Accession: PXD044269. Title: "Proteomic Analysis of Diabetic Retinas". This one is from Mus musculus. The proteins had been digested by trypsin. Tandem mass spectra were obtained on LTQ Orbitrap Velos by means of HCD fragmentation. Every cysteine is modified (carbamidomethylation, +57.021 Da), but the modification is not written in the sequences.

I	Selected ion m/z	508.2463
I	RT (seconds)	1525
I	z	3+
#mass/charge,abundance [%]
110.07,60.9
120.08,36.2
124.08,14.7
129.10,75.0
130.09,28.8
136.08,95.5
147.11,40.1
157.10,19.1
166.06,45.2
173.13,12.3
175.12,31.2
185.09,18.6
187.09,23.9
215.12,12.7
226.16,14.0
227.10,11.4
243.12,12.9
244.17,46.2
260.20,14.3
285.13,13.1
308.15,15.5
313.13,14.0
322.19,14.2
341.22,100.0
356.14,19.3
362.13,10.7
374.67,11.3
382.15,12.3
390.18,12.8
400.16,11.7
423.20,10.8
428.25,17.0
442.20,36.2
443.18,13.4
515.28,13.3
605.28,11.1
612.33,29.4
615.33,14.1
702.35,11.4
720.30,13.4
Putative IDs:
  M[+15.9949]LFKD[-18.0106]DYPSSPPK (long shot)
  M[+15.9949]LFKDD[-18.0106]YPSSPPK (long shot)
Same sequence; the site is what is uncertain.
Observed mass: 1521.717 Da
Fragment ions, taking the likeliest candidate:
147.11 → y_1
244.17 → y_2
341.22 → y_3
428.25 → y_4
515.28 → y_5
612.33 → y_6
374.67 → b_6++
129.10 → y_1-H2O
130.09 → y_1-NH3
226.16 → y_2-H2O
243.12 → b_2-H2O
390.18 → b_3-H2O
308.15 → b_5-H2O++
157.10 → int PS-CO
185.09 → int PS
120.08 → immonium F
136.08 → immonium Y